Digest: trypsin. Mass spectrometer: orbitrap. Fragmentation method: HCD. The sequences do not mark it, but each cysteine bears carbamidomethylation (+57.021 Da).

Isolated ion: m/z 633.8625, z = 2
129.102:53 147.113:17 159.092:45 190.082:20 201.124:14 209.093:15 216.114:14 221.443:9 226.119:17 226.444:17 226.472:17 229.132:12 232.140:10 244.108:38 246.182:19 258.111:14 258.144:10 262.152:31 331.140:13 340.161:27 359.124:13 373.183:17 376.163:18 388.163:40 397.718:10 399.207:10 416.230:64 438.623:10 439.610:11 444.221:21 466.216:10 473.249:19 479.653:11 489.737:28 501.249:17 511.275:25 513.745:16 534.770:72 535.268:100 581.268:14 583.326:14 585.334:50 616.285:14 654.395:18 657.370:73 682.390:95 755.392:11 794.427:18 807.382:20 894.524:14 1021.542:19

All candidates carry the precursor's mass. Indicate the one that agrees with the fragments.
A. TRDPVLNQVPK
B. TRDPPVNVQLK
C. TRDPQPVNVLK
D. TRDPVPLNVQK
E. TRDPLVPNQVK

E; TRDPLVPNQVK.

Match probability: 0.99
Matched peaks: 682.390 = b6 | 129.102 = y1-H2O | 585.334 = y5 | 340.161 = PNQ internal | 511.275 = b9++ | 246.182 = y2 | 1021.542 = b9 | 654.395 = a6 | 373.183 = b3 | 147.113 = y1 | 583.326 = b5 | 894.524 = y8